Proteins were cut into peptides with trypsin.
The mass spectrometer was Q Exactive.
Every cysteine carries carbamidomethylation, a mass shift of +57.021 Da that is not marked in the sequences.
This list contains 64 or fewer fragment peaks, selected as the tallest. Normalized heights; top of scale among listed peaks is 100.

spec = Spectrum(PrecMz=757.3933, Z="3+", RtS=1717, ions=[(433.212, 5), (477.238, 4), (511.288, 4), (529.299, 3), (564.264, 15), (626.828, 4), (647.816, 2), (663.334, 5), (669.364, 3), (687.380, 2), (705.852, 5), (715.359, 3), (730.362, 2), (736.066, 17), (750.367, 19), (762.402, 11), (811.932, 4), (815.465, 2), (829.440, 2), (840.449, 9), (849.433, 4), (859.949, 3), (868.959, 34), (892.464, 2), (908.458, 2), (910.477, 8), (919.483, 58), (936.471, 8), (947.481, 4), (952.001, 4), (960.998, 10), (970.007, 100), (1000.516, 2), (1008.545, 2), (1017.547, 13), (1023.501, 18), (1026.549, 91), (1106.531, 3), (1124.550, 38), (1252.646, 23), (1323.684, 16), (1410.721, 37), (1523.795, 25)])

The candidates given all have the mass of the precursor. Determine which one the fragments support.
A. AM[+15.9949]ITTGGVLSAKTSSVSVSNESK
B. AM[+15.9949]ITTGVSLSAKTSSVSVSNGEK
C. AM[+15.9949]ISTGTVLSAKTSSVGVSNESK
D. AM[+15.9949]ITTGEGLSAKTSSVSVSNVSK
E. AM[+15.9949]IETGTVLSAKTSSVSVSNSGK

Candidate A, AM[+15.9949]ITTGGVLSAKTSSVSVSNESK. A count of matched b and y ions gives 23 for A, 6 for B, 5 for C, 6 for D and 2 for E.

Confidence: 0.99
Marked peaks: y20^2 (970.007); y21^2 (1026.549); y19^2 (919.483); y11 (1124.550); y14 (1410.721); y18^2 (868.959); y15 (1523.795); y12 (1252.646); y7 (750.367); y10 (1023.501); y13 (1323.684); y5 (564.264); y21-H2O^2 (1017.547); y15^2 (762.402); y20-H2O^2 (960.998); y17^2 (840.449); y19-H2O^2 (910.477); y9 (936.471); y6 (663.334); b4 (433.212); y14^2 (705.852); y16^2 (811.932); y8 (849.433); y12^2 (626.828); y4 (477.238); b10 (947.481); y18-H2O^2 (859.949); y11-H2O (1106.531); b11-H2O (1000.516)